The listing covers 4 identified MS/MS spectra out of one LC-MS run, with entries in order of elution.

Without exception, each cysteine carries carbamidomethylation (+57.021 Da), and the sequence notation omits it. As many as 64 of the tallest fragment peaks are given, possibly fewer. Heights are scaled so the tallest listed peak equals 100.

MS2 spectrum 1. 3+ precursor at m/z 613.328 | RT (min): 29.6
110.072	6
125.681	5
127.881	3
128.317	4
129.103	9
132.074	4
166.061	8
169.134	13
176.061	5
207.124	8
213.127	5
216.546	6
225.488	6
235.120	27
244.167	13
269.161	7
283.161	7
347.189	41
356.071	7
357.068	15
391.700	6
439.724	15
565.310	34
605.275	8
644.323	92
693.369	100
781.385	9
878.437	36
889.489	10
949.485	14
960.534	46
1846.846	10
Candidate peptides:
- [Gln->pyro-Glu]-QTRPVQPVAPHPESSPK (strong, 90%)
Fragment annotation:
mz,ion
244.167,y2
644.323,y6
781.385,y7
878.437,y8
439.724,y8^2
949.485,y9
565.310,b5
283.161,b5^2
693.369,b6
347.189,b6^2
889.489,b8
960.534,b9
129.103,y1-18
207.124,internal-PH-28
235.120,internal-PH
110.072,imm H

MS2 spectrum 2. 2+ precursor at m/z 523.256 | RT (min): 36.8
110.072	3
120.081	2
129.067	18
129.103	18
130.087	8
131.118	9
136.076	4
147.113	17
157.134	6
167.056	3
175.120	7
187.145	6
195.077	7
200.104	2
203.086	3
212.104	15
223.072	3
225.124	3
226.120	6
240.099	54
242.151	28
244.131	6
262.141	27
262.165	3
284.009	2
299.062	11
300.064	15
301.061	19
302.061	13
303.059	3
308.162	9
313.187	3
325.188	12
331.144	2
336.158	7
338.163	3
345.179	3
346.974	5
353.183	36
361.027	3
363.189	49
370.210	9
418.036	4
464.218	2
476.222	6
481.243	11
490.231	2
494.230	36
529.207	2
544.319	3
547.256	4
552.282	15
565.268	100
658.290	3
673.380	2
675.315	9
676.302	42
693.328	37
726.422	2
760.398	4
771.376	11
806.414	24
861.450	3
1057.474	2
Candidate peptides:
- [Gln->pyro-Glu]-QQLQAMTDK (very strong, 99%)
Fragment annotation:
mz,ion
147.113,y1
262.141,y2
363.189,y3
494.230,y4
565.268,y5
693.328,y6
806.414,y7
240.099,b2
353.183,b3
481.243,b4
552.282,b5
129.103,y1-18
130.087,y1-17
244.131,y2-18
345.179,y3-18
476.222,y4-18
547.256,y5-18
675.315,y6-18
676.302,y6-17
338.163,y6-18^2
223.072,b2-17
336.158,b3-17
464.218,b4-17
212.104,a2
325.188,a3
200.104,internal-QA
203.086,internal-AM
242.151,internal-QL
313.187,internal-LQA
331.144,internal-QAM
370.210,internal-QLQ

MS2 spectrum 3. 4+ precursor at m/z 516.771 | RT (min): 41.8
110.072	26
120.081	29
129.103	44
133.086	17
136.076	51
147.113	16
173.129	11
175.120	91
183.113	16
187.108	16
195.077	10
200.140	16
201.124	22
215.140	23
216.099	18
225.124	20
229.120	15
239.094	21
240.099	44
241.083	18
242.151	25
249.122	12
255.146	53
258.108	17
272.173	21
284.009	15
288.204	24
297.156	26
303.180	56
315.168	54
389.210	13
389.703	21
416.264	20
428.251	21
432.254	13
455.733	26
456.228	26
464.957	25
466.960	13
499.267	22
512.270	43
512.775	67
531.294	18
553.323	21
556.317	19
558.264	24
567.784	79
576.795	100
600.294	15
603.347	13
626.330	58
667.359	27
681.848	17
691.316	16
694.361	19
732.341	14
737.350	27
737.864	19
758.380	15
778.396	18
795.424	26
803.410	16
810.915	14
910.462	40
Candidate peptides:
- VSQLQEQVELDQNHLQR (very strong, 99%)
Fragment annotation:
mz,ion
175.120,y1
303.180,y2
416.264,y3
553.323,y4
667.359,y5
795.424,y6
910.462,y7
455.733,y7^2
512.270,y8^2
576.795,y9^2
626.330,y10^2
187.108,b2
315.168,b3
428.251,b4
556.317,b5
778.396,y6-17
389.703,y6-17^2
567.784,y9-18^2
681.848,y11-17^2
297.156,b3-18
201.124,internal-VE-28
216.099,internal-SQ
229.120,internal-VE
240.099,internal-QE-18
242.151,internal-QL
258.108,internal-QE
110.072,imm H

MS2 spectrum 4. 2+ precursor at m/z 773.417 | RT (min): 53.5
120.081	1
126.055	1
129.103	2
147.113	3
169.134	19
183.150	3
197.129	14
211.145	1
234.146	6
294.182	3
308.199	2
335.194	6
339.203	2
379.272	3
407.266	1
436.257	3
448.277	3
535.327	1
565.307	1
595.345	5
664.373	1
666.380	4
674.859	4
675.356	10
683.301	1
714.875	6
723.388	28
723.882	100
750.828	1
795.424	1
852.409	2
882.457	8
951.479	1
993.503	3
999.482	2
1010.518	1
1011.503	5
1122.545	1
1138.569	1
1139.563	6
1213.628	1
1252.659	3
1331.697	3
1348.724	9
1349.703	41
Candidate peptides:
- VPPLQQ[Deamidated]SEAFLTSK (very strong, 98%)
Fragment annotation:
mz,ion
147.113,y1
234.146,y2
335.194,y3
448.277,y4
595.345,y5
666.380,y6
795.424,y7
882.457,y8
1011.503,y9
1139.563,y10
1252.659,y11
1349.703,y12
675.356,y12^2
723.882,y13^2
197.129,b2
294.182,b3
407.266,b4
535.327,b5
664.373,b6
951.479,b9
129.103,y1-18
993.503,y9-18
1122.545,y10-17
1331.697,y12-18
714.875,y13-18^2
169.134,a2
379.272,a4
183.150,internal-PL-28
211.145,internal-PL
308.199,internal-PPL
339.203,internal-PLQ
436.257,internal-PPLQ
120.081,imm F

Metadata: The sample comes from Homo sapiens. Protease: trypsin. The method of fragmentation was HCD.